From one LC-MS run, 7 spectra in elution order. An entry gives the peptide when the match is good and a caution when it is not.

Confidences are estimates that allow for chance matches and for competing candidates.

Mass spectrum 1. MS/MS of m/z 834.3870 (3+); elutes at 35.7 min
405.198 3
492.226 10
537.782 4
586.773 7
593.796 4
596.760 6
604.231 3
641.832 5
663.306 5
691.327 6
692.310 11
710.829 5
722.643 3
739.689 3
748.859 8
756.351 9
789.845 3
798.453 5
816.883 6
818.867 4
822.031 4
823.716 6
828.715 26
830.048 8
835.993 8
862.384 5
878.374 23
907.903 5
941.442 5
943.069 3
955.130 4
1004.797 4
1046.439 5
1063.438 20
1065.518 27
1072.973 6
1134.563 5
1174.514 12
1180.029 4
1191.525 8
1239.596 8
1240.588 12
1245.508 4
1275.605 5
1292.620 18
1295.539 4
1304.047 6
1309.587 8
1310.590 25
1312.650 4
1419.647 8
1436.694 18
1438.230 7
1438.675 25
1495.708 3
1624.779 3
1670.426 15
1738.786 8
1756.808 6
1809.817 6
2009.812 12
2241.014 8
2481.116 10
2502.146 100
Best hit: LDQGNLHTSVSSAQGQDAAQ(deam)SEEK
Reliability: 0.90
Alternative assignments: none
Precursor mass error: +3.1 ppm
Assignments:
* 405.20 = y3+
* 492.23 = y4+
* 604.23 = y5-NH3+
* 692.31 = y6+
* 710.83 = b14-H2O++
* 828.72 = prec-NH3+++
* 862.38 = y17++
* 878.37 = y8+
* 1046.44 = y10-NH3+
* 1063.44 = y10+
* 1065.52 = b10+
* 1072.97 = y21++
* 1134.56 = b11-H2O+
* 1191.53 = y11+
* 1239.60 = b12+
* 1245.51 = y12-NH3+
* 1292.62 = b13-H2O+
* 1438.68 = b14+
* 1495.71 = b15+
* 1738.79 = b17+
* 1809.82 = b18+

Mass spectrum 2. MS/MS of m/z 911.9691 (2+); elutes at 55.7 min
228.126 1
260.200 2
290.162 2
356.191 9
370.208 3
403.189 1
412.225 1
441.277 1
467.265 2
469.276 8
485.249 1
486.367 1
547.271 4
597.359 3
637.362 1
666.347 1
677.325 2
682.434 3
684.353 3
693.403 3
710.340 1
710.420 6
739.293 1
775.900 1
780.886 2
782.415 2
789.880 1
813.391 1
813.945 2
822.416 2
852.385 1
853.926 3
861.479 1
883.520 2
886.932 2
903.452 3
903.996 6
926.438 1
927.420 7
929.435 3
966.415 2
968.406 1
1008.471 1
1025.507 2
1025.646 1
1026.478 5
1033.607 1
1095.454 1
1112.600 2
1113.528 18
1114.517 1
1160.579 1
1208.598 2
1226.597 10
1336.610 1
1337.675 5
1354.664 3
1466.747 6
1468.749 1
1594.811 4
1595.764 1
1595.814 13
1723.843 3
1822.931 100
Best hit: VQQLQISVDQHGDN(deam)LK
Reliability: 0.80
Alternative assignments: something unlisted [0.20]
Assignments:
* 260.20 = y2+
* 356.19 = b3+
* 370.21 = internal QQL
* 469.28 = b4+
* 547.27 = y5+
* 693.40 = b6-NH3+
* 710.42 = b6+
* 789.88 = y14-NH3++
* 853.93 = y15-NH3++
* 903.45 = prec-NH3++
* 927.42 = y8+
* 1008.47 = y9-H2O+
* 1026.48 = y9+
* 1113.53 = y10+
* 1208.60 = y11-H2O+
* 1226.60 = y11+
* 1354.66 = y12+
* 1595.81 = y14+
* 1723.84 = y15+
* 1822.93 = prec+

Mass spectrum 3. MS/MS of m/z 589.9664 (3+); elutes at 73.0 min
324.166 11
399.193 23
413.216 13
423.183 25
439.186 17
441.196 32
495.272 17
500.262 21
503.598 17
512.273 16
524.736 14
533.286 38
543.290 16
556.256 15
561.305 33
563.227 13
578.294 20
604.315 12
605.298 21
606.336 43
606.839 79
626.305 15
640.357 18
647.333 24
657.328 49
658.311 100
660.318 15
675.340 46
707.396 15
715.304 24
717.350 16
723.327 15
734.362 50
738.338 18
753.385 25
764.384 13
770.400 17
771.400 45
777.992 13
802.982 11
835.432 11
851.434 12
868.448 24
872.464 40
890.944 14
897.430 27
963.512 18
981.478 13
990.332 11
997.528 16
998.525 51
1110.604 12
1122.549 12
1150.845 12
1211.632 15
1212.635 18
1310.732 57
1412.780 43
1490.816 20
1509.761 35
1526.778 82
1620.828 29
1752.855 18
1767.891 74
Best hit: no confident match

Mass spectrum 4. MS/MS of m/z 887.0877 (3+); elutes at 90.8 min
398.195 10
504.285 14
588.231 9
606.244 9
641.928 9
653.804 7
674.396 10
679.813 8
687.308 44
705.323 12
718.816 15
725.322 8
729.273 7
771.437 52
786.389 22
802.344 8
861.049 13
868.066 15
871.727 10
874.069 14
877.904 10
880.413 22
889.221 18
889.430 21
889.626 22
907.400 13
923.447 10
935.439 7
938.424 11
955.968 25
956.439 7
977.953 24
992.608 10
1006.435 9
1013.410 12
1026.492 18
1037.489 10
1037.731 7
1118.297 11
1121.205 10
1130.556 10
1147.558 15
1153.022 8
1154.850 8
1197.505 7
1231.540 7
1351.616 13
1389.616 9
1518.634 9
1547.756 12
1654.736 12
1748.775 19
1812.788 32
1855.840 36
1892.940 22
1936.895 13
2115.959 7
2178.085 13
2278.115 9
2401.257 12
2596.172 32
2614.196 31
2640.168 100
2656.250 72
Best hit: unknown

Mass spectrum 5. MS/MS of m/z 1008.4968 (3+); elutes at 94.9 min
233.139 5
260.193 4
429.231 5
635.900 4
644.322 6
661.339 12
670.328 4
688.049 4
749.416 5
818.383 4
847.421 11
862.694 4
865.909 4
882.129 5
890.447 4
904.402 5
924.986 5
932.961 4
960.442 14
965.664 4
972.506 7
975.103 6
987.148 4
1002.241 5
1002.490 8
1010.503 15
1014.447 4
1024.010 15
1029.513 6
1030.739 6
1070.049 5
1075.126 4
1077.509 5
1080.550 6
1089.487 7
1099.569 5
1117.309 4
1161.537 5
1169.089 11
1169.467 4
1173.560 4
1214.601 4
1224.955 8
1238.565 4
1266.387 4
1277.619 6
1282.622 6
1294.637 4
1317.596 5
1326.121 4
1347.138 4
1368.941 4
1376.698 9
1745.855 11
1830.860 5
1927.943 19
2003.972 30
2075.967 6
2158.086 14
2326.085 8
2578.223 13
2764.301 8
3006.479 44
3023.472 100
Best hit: M(ox)LLADQGQSW(ox)KEEVVTVETWQEGSLK
Reliability: 0.35
Alternative assignments: something unlisted [0.65]
Assignments:
* 260.19 = y2+
* 429.23 = internal EVVT
* 644.32 = y6-NH3+
* 661.34 = y6+
* 670.33 = b6-H2O+
* 847.42 = y7+
* 960.44 = b9+
* 987.15 = prec-CH4SO+++
* 1002.49 = prec-H2O+++
* 1024.01 = y17-NH3++
* 1077.51 = y9+
* 1173.56 = b20-NH3++
* 1277.62 = y11+
* 1376.70 = y12+
* 1830.86 = b16-NH3+
* 2075.97 = b18+
* 2764.30 = b24+

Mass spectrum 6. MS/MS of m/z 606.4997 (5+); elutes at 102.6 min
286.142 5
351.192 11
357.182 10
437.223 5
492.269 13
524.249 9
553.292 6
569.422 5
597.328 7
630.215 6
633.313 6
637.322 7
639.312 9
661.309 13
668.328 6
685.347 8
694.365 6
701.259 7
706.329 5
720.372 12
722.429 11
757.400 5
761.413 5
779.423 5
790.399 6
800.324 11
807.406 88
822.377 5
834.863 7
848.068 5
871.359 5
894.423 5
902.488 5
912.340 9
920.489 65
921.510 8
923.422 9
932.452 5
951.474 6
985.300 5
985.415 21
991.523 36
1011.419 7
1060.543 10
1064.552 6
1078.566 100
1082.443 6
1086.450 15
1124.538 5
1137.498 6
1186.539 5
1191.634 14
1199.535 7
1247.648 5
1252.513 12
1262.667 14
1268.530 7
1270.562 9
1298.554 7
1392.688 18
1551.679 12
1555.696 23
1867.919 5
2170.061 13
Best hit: VADALTNAVAHVDDM(diox)PNALSALSDLHAHK
Reliability: 0.35
Alternative assignments: something unlisted [0.65]
Assignments:
* 286.14 = b3+
* 357.18 = b4+
* 492.27 = y4+
* 553.29 = b6-H2O+
* 639.31 = b13++
* 668.33 = b7-NH3+
* 685.35 = b7+
* 720.37 = y6+
* 790.40 = y7-NH3+
* 807.41 = y7+
* 902.49 = y8-H2O+
* 920.49 = y8+
* 991.52 = y9+
* 1060.54 = y10-H2O+
* 1078.57 = y10+
* 1191.63 = y11+
* 1262.67 = y12+
* 1392.69 = b14+
* 1555.70 = b15+

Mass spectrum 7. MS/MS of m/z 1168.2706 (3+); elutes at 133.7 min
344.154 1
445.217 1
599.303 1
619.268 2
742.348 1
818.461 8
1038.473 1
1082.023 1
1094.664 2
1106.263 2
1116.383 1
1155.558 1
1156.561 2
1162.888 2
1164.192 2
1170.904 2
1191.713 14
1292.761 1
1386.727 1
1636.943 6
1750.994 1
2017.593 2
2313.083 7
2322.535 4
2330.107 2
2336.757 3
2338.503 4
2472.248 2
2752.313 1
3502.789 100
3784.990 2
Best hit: STW(ox)EVISNSEDFKNTIPM(ox)VTPPPPPVFSLLK
Reliability: 0.35
Alternative assignments: something unlisted [0.65]
Assignments:
* 619.27 = b5+
* 818.46 = y15++
* 1094.66 = y10+
* 1191.71 = y11+
* 1292.76 = y12+
* 3502.79 = prec+

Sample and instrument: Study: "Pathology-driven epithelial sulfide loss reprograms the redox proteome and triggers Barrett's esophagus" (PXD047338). Sample: Homo sapiens. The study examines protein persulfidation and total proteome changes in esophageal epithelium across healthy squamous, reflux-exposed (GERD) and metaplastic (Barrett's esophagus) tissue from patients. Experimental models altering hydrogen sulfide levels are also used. Experimental condition: material: esophageal biopsy. enzyme=trypsin. Mass spectrometer: timsTOF Pro 2.